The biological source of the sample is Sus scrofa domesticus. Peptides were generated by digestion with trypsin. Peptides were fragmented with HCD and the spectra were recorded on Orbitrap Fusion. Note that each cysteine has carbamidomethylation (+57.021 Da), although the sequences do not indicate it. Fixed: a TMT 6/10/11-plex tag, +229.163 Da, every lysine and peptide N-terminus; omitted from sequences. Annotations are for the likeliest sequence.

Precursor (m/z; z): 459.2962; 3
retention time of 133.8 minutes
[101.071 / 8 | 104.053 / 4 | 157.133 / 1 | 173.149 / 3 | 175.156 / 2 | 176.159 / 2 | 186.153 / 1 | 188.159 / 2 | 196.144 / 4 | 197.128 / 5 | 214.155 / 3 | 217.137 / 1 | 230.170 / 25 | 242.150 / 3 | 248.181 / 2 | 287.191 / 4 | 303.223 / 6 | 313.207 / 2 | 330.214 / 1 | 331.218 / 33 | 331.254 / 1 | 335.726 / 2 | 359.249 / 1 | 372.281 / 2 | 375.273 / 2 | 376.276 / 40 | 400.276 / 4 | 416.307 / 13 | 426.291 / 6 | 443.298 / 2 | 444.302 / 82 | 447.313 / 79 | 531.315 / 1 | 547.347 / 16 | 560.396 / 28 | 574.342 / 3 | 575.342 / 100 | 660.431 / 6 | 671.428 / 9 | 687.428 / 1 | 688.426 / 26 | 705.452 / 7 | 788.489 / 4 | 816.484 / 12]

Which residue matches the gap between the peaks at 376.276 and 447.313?
Gap of 71.037 observed, consistent with residue mass 71.037 for alanine (A).

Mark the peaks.
376.276 y1 +K, 447.313 y2 +A, 560.396 y3 +I, 331.218 b1 +T, 444.302 b2 +L, 575.342 b3 +M, 688.426 b4 +L, 816.484 b5 +Q, 359.249 y1-NH3, 671.428 y4-NH3, 426.291 b2-H2O, 303.223 a1, 416.307 a2, 547.347 a3, 660.431 a4, 788.489 a5, 214.155 int. LQ-CO, 242.150 int. LQ, 101.071 Imm-Q, 104.053 Imm-M, 230.170 intact tag

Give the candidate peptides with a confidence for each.
TLMLQIAK
Probability correct: 0.99
Also possible: none close